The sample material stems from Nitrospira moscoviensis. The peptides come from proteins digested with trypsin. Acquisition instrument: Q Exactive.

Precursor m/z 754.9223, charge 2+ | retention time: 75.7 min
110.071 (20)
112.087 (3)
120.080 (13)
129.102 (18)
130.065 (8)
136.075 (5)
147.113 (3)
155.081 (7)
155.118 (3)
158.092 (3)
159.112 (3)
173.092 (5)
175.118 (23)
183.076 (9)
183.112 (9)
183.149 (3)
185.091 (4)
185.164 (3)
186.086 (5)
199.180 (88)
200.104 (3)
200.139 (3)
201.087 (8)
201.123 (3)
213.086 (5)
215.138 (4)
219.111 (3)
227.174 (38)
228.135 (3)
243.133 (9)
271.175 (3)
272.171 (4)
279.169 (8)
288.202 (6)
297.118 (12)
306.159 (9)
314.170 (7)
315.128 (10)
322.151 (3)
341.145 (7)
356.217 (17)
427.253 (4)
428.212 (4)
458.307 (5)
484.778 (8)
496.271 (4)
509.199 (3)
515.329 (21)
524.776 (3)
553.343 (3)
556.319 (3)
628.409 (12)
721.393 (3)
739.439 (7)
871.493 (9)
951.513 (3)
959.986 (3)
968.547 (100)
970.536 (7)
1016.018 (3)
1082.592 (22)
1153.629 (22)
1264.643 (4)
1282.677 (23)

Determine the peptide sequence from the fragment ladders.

Neutral mass 1507.830 Da (precursor m/z 754.9223, 2+).

With water plus a proton (19.018) as the starting point, the y ladder from the C-terminus reads:
y1 175.118: +156.100 = R
y2 288.202: +113.084 = L/I
y4 458.307: +170.105 = a gap consistent with A + V, or G + L/I
y5 515.329: +57.022 = G
y6 628.409: +113.080 = L/I
y8 871.493: +243.084 = a gap consistent with D + Q, or E + N, or G + W
y9 968.547: +97.054 = P
y10 1082.592: +114.045 = N
y11 1153.629: +71.037 = A
y12 1282.677: +129.048 = E
The whole peptide (MH+) lies 226.16 above the last y ion, matching perhaps L/I + L/I

Stepping through the b ions from the N-terminus, beginning from a proton (1.007):
b2 227.174: +226.167 = perhaps L/I + L/I
b3 356.217: +129.043 = E
b4 427.253: +71.036 = A

Partial sequence: <gap 226.167>EANP<gap 243.084>LG<gap 170.105>LR. L is written for L/I.

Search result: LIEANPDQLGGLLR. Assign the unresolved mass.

226.167 = LI (calculated 226.168)
243.084 = DQ (calculated 243.086)
170.105 = GL (calculated 170.106)
Whole peptide: calculated 1507.836 Da, measured 1507.830.

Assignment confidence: 99%
Matched peaks: {"y1": 175.118, "y2": 288.202, "y4": 458.307, "y5": 515.329, "y6": 628.409, "y8": 871.493, "y9": 968.547, "y9++": 484.778, "y10": 1082.592, "y11": 1153.629, "y12": 1282.677, "b2": 227.174, "b3": 356.217, "b4": 427.253, "y1-NH3": 158.092, "y2-NH3": 271.175, "y7-NH3": 739.439, "y9-NH3": 951.513, "a2": 199.180, "EA-CO internal": 173.092, "EA-H2O internal": 183.076, "PD-CO internal": 185.091, "AN internal": 186.086, "EA internal": 201.087, "PD internal": 213.086, "IE-CO internal": 215.138, "LGG internal": 228.135, "IE internal": 243.133, "EAN-H2O internal": 297.118, "IEA internal": 314.170, "EAN internal": 315.128, "PDQ internal": 341.145, "IEAN internal": 428.212, "immonium R-NH3": 112.087}